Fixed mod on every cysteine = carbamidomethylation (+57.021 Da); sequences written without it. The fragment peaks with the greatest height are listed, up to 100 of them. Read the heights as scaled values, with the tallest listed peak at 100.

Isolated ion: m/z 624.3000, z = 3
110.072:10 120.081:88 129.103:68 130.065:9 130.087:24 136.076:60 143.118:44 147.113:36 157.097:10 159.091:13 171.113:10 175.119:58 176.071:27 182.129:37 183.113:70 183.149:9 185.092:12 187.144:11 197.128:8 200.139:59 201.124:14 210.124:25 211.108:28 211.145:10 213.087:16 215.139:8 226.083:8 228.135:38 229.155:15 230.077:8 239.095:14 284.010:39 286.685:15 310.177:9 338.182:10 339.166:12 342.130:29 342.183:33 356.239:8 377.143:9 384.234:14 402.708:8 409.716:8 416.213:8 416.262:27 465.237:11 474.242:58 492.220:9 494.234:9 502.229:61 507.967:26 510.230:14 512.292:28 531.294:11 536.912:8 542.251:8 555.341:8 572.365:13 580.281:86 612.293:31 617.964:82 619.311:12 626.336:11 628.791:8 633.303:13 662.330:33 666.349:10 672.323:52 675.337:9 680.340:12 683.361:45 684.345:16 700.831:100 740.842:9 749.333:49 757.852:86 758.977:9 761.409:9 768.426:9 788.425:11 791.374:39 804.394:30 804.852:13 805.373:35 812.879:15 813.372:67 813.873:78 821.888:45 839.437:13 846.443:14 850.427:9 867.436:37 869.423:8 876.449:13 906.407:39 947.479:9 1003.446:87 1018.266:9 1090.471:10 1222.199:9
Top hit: QVQNGPSPDEMDIQRR via the M+1 peak [90%]
Molecular formula: C75H124N26O28S
Monoisotopic mass: 1868.8799 Da
Bonds covered: 9 of 15
Protein: Ena/VASP-like protein (EVL, Q9UI08)
Taxon: Homo sapiens
Order taken from the database: Q1-V2, P6-S7, P8-D9, M11-D12, I13-R15
Assigned peaks: y(1)+ 175.12, y(4)+ 572.37, y(4)++ 286.69, y(6)++ 409.72, y(7)+ 947.48, y(7)++ 474.24, y(9)++ 580.28, y(11)++ 672.32, y(12)++ 700.83, y(13)++ 757.85, y(14)++ 821.89, b(2)+ 228.14, y(4)-NH3+ 555.34, y(7)-H2O++ 465.24, y(13)-NH3++ 749.33, y(14)-H2O++ 812.88, y(14)-NH3++ 813.37, b(2)-H2O+ 210.12, b(2)-NH3+ 211.11, b(3)-H2O+ 338.18, b(3)-NH3+ 339.17, b(5)-NH3+ 510.23, b(8)-NH3+ 791.37, b(9)-NH3+ 906.41, a(2)+ 200.14, prec-H2O+++ 617.96, int(PDE) 342.13, y(14)-NH3++ isotope 813.87

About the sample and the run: This one is from Homo sapiens. Protein digestion was performed with trypsin. Fragmentation method: HCD.